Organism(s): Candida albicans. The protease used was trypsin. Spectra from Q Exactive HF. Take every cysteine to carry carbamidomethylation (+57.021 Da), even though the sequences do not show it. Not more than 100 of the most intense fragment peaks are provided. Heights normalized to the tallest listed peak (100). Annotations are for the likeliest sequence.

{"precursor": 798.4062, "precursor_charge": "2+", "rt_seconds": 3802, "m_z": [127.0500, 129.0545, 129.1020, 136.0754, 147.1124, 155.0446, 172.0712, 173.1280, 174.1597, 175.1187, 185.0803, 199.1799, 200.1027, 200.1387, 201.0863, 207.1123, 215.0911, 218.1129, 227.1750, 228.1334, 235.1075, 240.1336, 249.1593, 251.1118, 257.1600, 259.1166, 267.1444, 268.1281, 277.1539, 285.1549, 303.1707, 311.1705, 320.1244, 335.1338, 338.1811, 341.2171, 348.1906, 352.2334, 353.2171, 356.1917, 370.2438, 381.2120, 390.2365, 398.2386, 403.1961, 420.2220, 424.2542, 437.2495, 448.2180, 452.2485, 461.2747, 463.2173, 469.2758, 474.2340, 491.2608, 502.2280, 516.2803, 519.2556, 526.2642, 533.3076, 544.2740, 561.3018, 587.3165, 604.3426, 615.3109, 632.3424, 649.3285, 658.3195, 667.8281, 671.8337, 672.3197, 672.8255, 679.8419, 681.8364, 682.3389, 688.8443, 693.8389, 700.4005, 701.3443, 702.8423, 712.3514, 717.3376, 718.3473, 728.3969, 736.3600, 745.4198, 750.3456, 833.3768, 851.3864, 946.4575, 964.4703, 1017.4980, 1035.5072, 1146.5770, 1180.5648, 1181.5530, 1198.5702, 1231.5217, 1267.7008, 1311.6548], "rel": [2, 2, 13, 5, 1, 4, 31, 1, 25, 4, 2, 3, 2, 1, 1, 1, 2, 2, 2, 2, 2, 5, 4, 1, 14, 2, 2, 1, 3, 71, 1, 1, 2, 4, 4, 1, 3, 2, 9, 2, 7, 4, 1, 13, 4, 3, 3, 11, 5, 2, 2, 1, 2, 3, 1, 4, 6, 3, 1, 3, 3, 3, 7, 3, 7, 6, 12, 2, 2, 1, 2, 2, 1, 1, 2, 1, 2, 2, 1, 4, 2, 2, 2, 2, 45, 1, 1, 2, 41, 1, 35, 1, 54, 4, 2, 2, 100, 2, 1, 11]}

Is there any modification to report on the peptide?
No modification to report.

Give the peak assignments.
y1 (175.1187), y2 (338.1811), y3 (437.2495), y5 (649.3285), y6 (736.3600), y7 (851.3864), y8 (964.4703), y9 (1035.5072), y10 (1198.5702), y11 (1311.6548), b2 (172.0712), b3 (285.1549), b4 (398.2386), b5 (561.3018), b6 (632.3424), b7 (745.4198), y3-NH3 (420.2220), y6-H2O (718.3473), y7-H2O (833.3768), y8-H2O (946.4575), y9-H2O (1017.4980), y10-H2O (1180.5648), y10-NH3 (1181.5530), b2-NH3 (155.0446), b3-H2O (267.1444), b3-NH3 (268.1281), b4-NH3 (381.2120), b5-NH3 (544.2740), b6-NH3 (615.3109), b7-NH3 (728.3969), a3 (257.1600), a4 (370.2438), a5 (533.3076), a6 (604.3426), internal-LI-CO (199.1799), internal-NL-CO (200.1387), internal-YA-CO (207.1123), internal-LI (227.1750), internal-NL (228.1334), internal-YA (235.1075), internal-IY-CO (249.1593), internal-IY (277.1539), internal-NLI (341.2171), internal-IYA (348.1906), internal-LIY (390.2365), internal-LIYA (461.2747), internal-YAID (463.2173), Y immonium (136.0754)

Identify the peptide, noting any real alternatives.
GNLIYAIDSPDVYR
Confidence: near certain